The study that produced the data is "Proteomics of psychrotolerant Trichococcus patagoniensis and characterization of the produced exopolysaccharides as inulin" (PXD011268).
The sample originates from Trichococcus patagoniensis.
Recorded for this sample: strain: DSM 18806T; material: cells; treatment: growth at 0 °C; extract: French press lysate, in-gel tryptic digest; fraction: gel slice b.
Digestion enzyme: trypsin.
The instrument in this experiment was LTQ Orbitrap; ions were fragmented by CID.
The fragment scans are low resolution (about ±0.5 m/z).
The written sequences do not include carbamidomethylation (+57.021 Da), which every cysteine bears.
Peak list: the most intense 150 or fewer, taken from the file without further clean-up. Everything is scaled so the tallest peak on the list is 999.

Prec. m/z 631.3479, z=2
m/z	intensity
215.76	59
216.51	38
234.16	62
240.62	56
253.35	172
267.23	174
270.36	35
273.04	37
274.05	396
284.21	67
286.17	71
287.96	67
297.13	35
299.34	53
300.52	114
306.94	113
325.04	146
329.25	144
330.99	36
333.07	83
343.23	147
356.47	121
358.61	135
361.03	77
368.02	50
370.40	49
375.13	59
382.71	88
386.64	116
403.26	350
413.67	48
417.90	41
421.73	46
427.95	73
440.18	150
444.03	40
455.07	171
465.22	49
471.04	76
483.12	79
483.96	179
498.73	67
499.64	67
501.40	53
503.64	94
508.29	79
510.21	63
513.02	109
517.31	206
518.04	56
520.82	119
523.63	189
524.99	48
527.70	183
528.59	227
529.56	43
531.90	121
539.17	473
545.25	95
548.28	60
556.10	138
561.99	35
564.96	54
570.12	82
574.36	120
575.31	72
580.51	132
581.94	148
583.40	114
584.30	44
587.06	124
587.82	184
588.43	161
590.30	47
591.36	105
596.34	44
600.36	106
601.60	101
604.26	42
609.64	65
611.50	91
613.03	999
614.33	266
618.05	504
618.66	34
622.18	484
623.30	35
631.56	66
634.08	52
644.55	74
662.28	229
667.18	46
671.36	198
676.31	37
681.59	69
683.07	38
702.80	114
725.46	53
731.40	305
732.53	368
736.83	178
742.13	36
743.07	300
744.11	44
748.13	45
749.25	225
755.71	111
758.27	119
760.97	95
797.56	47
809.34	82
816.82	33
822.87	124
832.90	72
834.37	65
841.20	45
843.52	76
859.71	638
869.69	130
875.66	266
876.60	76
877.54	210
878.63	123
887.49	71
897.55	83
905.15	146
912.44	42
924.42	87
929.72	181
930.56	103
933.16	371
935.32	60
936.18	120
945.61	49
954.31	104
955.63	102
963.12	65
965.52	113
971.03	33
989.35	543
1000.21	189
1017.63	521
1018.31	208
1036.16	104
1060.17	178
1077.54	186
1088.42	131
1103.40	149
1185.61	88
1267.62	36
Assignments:
591.36,y5+
662.28,y6+
933.16,y9+
523.63,y10++
1103.40,y11+
329.25,b4+
600.36,b7+
671.36,b8+
834.37,b9+
905.15,b10+
1018.31,b11+
368.02,b5-H2O+
483.12,b6-H2O+
622.18,parent-H2O++
Peptide call: TGGLGDVAYALPK (very strong)
Modified residues: none; Elemental formula: C57H92N14O18; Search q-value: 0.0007; Organism: Trichococcus patagoniensis